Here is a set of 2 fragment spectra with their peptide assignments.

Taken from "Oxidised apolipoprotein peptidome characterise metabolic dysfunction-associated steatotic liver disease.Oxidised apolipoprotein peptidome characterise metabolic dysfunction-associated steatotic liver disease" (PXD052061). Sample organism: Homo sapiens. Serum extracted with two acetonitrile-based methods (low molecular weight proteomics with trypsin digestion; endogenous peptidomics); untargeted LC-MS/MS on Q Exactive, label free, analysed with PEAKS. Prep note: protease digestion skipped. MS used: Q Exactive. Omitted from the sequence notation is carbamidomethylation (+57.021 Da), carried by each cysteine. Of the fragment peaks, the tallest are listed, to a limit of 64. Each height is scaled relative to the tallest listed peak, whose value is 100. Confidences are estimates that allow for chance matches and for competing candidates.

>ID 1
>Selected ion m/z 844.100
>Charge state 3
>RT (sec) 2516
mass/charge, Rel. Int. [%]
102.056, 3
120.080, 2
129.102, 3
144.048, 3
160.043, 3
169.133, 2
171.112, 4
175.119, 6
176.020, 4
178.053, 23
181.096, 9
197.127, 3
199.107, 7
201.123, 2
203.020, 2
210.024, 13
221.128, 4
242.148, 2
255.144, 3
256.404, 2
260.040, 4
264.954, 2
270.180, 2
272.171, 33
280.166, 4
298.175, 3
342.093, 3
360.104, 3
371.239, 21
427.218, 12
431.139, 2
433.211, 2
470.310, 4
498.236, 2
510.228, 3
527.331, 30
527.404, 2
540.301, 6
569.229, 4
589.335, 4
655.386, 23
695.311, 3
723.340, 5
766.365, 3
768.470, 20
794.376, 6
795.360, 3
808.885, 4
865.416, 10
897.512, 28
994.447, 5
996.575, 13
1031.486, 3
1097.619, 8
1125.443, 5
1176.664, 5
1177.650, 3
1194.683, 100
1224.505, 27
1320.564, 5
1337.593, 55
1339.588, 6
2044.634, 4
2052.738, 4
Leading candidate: VPPNNSNAAEDDLPTVELQGVVPR-(amid), high
PTMs: amidation on the C-terminus | From protein: Coagulation factor XIII A chain (F13A1, P00488) | Order not shown by the fragments: V1-P2, P3-N7, P14-R24
Ions assigned: 197.127 b_2; 723.340 b_7; 794.376 b_8; 865.416 b_9; 994.447 b_10; 1224.505 b_12; 1337.593 b_13; 1176.664 y_11-NH3; 1320.564 b_13-NH3; 169.133 a_2; 280.166 int PTV-H2O; 298.175 int PTV; 342.093 int EDD-H2O; 360.104 int EDD; 427.218 int DLPT; 431.139 int AEDD; 510.228 int PPNNS; 540.301 int PTVEL; 102.056 imm(E)

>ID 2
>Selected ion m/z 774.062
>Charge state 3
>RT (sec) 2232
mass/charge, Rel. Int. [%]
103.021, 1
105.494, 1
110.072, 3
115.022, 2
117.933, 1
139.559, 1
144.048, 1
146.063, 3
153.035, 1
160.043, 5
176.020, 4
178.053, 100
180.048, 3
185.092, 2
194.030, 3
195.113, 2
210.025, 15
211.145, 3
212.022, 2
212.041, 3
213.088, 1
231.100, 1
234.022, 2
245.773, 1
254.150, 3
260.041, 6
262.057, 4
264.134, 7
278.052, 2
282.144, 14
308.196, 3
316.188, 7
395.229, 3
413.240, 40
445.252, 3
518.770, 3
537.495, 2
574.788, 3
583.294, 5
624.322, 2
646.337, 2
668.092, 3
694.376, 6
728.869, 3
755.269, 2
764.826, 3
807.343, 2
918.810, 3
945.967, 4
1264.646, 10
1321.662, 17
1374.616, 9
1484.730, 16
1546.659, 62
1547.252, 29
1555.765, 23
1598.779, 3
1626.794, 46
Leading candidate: QLRPEHFQEVGYAAPPSPPLS, high
PTMs: none | From protein: Extracellular matrix protein 1 (ECM1, Q16610) | Order not shown by the fragments: Q1-Q8, P15-S17, P19-S21
Ions assigned: 316.188 y_3; 413.240 y_4; 694.376 y_7; 518.770 b_8^2; 583.294 b_9^2; 1264.646 b_10; 1321.662 b_11; 1484.730 b_12; 1555.765 b_13; 1626.794 b_14; 395.229 y_4-H2O; 945.967 b_17-NH3^2; 264.134 int PPS-H2O; 282.144 int PPS; 308.196 int PPL; 110.072 imm(H)